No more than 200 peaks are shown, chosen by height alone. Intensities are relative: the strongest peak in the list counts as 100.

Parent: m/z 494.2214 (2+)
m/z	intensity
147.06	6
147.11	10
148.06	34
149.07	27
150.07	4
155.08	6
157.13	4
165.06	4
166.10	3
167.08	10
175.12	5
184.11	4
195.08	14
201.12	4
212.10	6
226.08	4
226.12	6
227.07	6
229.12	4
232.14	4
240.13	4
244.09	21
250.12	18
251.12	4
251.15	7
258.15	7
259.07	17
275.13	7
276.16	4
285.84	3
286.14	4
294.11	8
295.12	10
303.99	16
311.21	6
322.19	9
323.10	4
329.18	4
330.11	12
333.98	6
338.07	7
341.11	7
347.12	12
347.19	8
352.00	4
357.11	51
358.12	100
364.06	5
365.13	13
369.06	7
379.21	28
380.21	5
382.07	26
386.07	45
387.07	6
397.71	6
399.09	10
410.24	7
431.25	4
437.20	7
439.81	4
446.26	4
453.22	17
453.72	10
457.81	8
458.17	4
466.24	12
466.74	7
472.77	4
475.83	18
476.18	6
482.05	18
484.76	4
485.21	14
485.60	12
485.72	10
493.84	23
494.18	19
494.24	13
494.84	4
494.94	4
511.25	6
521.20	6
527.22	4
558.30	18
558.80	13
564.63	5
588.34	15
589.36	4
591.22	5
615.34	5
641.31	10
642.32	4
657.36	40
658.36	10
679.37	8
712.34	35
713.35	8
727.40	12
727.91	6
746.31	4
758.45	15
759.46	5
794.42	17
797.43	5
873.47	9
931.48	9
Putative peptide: QM(ox)AFDFGR
Est. probability: 90%
Modified residues: oxidation on M2
Elemental formula: C43H62N12O13S
Calculated mass: 986.4280 Da
Intensity explained: 13%
Bonds covered: 5 of 7
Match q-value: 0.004
Observed mass: 986.428 Da
Labelled peaks:
- 712.34: y6+
- 379.21: y3+
- 259.07: b2-NH3+
- 485.21: p-H2O++
- 330.11: b3-NH3+
- 641.31: y5+
- 485.72: p-H2O++ isotope
- 713.35: y6+ isotope
- 212.10: b2-CH4SO+
- 175.12: y1+
- 642.32: y5+ isotope
- 232.14: y2+
Looks chimeric with: DQNYPGAIAIHHPNVAEK/4 at m/z 494.25, with y1+ 147.11, b2+ 244.09, y2+ 276.16, y3+ 347.19, y4+ 446.26, y6+ 657.36, b7+ 746.31, y7+ 794.42, y8+ 931.48

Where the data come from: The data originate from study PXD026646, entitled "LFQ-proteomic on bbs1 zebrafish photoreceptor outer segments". The sample material stems from Danio rerio. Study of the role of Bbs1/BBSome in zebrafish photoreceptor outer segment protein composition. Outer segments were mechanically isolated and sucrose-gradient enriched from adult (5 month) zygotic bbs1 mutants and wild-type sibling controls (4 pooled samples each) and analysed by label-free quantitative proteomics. Conditions of this sample: material: photoreceptor outer segments (retina); genotype: wild type sibling; time: adult, 5 months; extract: sucrose gradient enriched outer segments. Protease: trypsin. Fragmentation was carried out by HCD, with Q Exactive HF as the instrument.